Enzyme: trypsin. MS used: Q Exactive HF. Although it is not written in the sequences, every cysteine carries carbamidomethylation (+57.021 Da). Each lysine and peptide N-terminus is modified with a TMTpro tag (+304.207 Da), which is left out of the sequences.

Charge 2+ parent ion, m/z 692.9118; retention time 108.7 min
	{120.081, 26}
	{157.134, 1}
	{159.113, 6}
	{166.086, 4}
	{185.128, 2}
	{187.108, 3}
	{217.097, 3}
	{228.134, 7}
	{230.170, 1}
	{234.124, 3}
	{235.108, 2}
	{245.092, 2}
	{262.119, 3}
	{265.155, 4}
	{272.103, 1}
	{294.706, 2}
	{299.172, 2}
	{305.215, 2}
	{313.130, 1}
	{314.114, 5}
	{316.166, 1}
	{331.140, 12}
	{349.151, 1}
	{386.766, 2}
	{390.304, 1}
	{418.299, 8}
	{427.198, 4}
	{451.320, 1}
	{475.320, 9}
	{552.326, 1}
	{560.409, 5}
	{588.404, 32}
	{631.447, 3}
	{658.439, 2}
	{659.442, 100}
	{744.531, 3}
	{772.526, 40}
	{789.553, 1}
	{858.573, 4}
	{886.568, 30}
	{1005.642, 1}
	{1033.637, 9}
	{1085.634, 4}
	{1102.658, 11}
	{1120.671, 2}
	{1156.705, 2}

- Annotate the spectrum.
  [(120.081, "immonium F"), (157.134, "int(LA-28)"), (159.113, "int(SV-28)"), (166.086, "y1"), (185.128, "int(LA)"), (187.108, "int(SV)"), (217.097, "int(FS-18)"), (228.134, "int(LN)"), (234.124, "int(NF-28)"), (235.108, "int(FS)"), (262.119, "int(NF)"), (265.155, "y2"), (299.172, "int(ALN)"), (305.215, "cleaved tag"), (331.140, "int(NFS-18)"), (349.151, "int(NFS)"), (390.304, "a1"), (418.299, "b1"), (475.320, "b2"), (560.409, "a3"), (588.404, "b3"), (631.447, "a4"), (659.442, "b4"), (744.531, "a5"), (772.526, "b5"), (858.573, "a6"), (886.568, "b6"), (1005.642, "a7"), (1033.637, "b7"), (1102.658, "b8-18"), (1120.671, "b8")]

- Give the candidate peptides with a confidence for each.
  LGLALNFSVF
How sure: firm, 99%
Competing matches: none in contention

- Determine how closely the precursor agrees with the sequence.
  theoretical_mz=692.9116; error=+0.3 ppm.

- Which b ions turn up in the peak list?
  b1, b2, b3, b4, b5, b6, b7 and b8.